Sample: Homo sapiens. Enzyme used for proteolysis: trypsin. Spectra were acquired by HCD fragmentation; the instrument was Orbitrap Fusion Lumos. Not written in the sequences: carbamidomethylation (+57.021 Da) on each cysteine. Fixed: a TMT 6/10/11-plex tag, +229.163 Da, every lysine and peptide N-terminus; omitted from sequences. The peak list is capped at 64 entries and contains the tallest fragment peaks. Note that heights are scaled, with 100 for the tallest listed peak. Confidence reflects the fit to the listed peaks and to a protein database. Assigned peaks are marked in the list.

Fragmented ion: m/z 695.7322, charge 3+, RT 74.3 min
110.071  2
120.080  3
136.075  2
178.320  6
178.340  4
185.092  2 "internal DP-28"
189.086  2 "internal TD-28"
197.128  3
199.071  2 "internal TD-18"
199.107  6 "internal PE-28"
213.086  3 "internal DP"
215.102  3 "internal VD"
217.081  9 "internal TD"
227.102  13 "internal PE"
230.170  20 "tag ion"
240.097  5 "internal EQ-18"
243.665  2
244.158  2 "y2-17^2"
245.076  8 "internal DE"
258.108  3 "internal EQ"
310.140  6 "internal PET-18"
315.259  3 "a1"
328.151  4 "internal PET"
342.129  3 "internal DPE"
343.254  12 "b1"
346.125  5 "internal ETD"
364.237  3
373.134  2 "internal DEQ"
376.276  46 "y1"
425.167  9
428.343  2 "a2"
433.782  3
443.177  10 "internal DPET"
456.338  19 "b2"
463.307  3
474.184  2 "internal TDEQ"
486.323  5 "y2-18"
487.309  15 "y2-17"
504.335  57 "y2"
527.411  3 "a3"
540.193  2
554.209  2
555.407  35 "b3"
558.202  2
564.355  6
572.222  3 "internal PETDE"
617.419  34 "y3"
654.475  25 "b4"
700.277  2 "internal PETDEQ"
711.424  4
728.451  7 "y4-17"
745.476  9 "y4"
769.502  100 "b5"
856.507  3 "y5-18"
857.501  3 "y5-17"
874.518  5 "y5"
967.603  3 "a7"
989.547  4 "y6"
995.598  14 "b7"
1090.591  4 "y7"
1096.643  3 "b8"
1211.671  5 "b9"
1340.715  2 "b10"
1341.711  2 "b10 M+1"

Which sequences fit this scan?
LLVVDPETDEQLQK [high]

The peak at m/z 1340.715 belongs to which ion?
m/z 1340.715 is assigned as b10, that is, the first 10 residues (LLVVDPETDE), charge 1+.